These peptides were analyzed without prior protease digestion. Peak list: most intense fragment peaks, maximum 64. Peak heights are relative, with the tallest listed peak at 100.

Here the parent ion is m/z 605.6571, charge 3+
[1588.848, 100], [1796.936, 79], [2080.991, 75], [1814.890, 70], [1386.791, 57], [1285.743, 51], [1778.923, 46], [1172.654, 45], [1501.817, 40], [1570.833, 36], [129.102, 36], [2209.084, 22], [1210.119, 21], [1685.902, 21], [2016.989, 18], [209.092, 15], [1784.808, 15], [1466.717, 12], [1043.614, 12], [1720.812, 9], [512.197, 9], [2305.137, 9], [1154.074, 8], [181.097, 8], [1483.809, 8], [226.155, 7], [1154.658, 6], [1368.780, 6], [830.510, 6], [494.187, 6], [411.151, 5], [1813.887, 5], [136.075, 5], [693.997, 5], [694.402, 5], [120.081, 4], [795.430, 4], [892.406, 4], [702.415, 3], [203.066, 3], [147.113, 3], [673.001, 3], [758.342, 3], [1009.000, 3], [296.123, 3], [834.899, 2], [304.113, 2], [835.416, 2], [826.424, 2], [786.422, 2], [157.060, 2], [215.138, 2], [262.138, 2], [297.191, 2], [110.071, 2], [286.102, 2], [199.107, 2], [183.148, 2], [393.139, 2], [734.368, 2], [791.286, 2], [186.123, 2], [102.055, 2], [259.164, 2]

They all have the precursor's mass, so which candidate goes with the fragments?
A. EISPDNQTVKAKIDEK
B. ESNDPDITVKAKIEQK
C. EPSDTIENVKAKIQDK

It's C: EPSDTIENVKAKIQDK. Compare the matched b and y ions: 2 for A, 2 for B and 11 for C.

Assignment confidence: 95%
Fragment matches: a1 (102.055), y1-H2O (129.102), y1 (147.113), a2 (199.107), internal-SD (203.066), b2-H2O (209.092), internal-TI (215.138), y2 (262.138), internal-SDT-H2O (286.102), b3-H2O (296.123), internal-SDT (304.113), b4-H2O (411.151), b5-H2O (512.197), y6 (702.415), y14-NH3++ (786.422), y7 (830.510), y9 (1043.614), y10-H2O (1154.658), y10 (1172.654), y11 (1285.743), y12-H2O (1368.780), y12 (1386.791), y13-H2O (1483.809), y13 (1501.817), y14-H2O (1570.833), y14 (1588.848), y15 (1685.902)